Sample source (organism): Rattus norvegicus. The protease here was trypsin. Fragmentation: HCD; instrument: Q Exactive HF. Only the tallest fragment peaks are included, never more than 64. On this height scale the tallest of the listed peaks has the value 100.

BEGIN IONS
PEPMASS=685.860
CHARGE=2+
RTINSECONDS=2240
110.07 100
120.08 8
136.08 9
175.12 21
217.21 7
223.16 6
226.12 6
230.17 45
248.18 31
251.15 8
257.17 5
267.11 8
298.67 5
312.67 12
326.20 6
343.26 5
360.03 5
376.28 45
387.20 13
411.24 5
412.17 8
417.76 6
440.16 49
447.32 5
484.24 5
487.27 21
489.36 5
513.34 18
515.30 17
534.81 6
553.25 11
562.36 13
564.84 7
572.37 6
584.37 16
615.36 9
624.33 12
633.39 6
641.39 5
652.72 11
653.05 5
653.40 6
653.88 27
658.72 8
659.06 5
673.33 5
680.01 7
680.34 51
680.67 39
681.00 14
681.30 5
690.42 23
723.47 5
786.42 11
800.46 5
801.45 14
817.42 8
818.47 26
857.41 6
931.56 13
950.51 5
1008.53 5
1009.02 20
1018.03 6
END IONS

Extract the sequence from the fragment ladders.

Given a precursor m/z of 685.860 and a charge of 2+, the neutral mass equals 1369.705 Da.

Reading the y ions from the C-terminus, with water plus a proton (19.018) as the start:
y1 376.28: +357.26 = K(+229.16)
y2 562.36: +186.08 = W
y3 633.39: +71.03 = A
y4 690.42: +57.03 = G
y5 818.47: +128.05 = Q
y6 931.56: +113.09 = L/I
The whole peptide (MH+) lies 439.15 above the last y ion, matching a stretch of undetermined residues

The b-ion series, read from the N-terminus, with a start of 1.007 (one proton):
b 440.16: +439.15 = a stretch of undetermined residues
b 553.25: +113.09 = L/I
b 681.30: +128.05 = Q

These singly charged ions give only part of the sequence: (439.15 Da)LQGAWK[TMT6plex]. Each L may be isoleucine.

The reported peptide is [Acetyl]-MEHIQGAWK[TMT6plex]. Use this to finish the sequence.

439.15 = [Acetyl]-MEH (calculated 439.153)
Calculated mass 1369.702 Da; observed 1369.705 Da.

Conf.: very strong
Ion assignments:
110.07 → Imm-H
230.17 → tag ion
376.28 → y1
412.17 → a3
440.16 → b3
534.81 → y7 2+
553.25 → b4
562.36 → y2
633.39 → y3
681.30 → b5
690.42 → y4
801.45 → y5-NH3
818.47 → y5
931.56 → y6